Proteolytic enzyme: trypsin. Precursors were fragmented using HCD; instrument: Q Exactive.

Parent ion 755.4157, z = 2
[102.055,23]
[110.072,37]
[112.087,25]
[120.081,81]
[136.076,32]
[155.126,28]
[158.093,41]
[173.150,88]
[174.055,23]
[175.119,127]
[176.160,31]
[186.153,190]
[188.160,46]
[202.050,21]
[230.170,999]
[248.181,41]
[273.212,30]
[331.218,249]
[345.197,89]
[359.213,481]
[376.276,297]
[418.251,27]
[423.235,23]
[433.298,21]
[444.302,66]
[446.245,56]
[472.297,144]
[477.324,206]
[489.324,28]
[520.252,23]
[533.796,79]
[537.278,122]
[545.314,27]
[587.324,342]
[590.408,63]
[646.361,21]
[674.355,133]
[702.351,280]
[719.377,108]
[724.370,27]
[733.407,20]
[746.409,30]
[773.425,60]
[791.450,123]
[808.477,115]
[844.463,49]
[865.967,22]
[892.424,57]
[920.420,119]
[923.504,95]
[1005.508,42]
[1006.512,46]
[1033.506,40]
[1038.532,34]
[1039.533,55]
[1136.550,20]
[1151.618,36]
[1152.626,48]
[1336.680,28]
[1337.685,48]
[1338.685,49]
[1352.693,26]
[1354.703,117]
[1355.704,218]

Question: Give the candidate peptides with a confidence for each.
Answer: (+229.16)-ELDDW(+31.99)LTK(+229.16) [90%]

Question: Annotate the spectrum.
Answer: cleaved tag 230.170; b1 359.213; b3 587.324; y1 376.276; b4 702.351; a1 331.218; y2 477.324; b2 472.297; a4 674.355; y4-NH3 791.450; b5 920.420; y4 808.477; y5 923.504; a2 444.302; y3 590.408; a5 892.424; y7 M+1 1152.626; a6 M+1 1006.512; a6 1005.508; b6 1033.506; y7 1151.618; y6 1038.532; precursor-H2O 2+ 746.409; imm. E 102.055

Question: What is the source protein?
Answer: Dystrophin (Dmd, P11531), residues 461 to 468.

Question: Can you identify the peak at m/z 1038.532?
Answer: The peak at m/z 1038.532 comes from y6, that is, the last 6 residues (DDWLTK), charge 1+.

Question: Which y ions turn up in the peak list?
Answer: y1, y2, y3, y4, y5, y6 and y7.